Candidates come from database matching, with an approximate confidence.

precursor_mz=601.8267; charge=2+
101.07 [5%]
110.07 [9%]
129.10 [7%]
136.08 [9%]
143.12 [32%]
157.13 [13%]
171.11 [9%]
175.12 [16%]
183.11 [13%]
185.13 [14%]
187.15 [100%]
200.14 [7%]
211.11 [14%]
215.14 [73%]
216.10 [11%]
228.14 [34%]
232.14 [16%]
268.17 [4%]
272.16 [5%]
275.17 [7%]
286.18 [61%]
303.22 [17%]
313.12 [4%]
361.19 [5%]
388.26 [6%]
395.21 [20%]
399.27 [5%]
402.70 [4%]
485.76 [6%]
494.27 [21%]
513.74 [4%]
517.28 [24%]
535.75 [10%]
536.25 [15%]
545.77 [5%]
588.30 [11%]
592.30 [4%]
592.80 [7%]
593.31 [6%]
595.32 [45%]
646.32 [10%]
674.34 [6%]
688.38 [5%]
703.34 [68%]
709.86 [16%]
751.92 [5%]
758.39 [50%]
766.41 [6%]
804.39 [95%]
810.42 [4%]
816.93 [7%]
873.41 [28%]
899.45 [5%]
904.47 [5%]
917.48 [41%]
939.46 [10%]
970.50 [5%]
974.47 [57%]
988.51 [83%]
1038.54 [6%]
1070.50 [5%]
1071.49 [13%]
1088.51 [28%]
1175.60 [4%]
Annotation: 175.12 (y1) | 232.14 (y2) | 361.19 (y3) | 517.28 (y5) | 646.32 (y6) | 703.34 (y7) | 804.39 (y8) | 402.70 (y8^2) | 917.48 (y9) | 988.51 (y10) | 215.14 (b2) | 286.18 (b3) | 399.27 (b4) | 970.50 (y10-H2O) | 485.76 (y10-H2O^2) | 268.17 (b3-H2O) | 187.15 (a2) | 593.31 (parent-NH3^2) | 157.13 (int. LA-CO) | 185.13 (int. LA) | 272.16 (int. LTG)
Matches: {"TLALTGEGVEGR": "99%"}
PTMs: none
Precursor error: +7.1 ppm
Measured neutral mass: 1201.639 Da
Order taken from the database: T1-L2, G8-V9
Further peaks fit a co-eluting peptide: INTDYTVYGR, charge 2, m/z 601.30; its peaks: 228.14 (b2) | 395.21 (y3) | 494.27 (y4) | 595.32 (y5) | 758.39 (y6) | 873.41 (y7) | 974.47 (y8) | 1088.51 (y9)

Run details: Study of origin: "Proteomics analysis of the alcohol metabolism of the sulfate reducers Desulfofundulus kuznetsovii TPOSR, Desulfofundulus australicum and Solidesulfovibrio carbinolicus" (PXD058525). Recorded for this sample: material: cells; genotype: wild type; treatment: electron donor: ethanol; dose: 20 mM; medium: sulfate basal medium with cobalt and vitamin B12; time: mid-exponential phase. The proteins had been digested by trypsin. Mass spectrometer: Orbitrap Exploris 480. Fragmentation method: HCD.